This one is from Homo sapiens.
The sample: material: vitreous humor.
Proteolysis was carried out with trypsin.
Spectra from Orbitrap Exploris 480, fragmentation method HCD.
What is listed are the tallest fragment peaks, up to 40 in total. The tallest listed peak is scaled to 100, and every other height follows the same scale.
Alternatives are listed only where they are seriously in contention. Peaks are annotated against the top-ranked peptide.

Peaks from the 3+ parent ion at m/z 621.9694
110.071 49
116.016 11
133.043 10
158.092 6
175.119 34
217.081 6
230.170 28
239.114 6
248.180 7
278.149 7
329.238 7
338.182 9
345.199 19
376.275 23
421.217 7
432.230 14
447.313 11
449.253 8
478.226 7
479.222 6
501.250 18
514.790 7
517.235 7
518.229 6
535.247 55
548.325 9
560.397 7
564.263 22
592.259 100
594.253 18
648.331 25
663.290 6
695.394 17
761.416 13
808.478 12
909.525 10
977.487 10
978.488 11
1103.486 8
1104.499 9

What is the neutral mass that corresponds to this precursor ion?
1862.886 Da = 3 × (m/z − 1.00728).

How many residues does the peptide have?
15 amino acid residues.

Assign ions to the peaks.
175.119,y(1) +R
478.226,y(4) +TSD
535.247,y(5) +G
648.331,y(6) +L
761.416,y(7) +L
977.487,y(9) +SE
345.199,b(1) +(tmt)-N(deam)
432.230,b(2) +S
592.259,b(3) +C(cam)
1103.486,b(8)
158.092,y(1)-NH3
517.235,y(5)-H2O
564.263,a(3)
217.081,internal SE
133.043,imm(C(cam))
230.170,tag ion
978.488,y(9) isotope
1104.499,b(8) isotope

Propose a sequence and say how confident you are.
(tmt)-N(deam)SC(cam)PPTSELLGTSDR
Assignment confidence: very strong
Could also be: n/a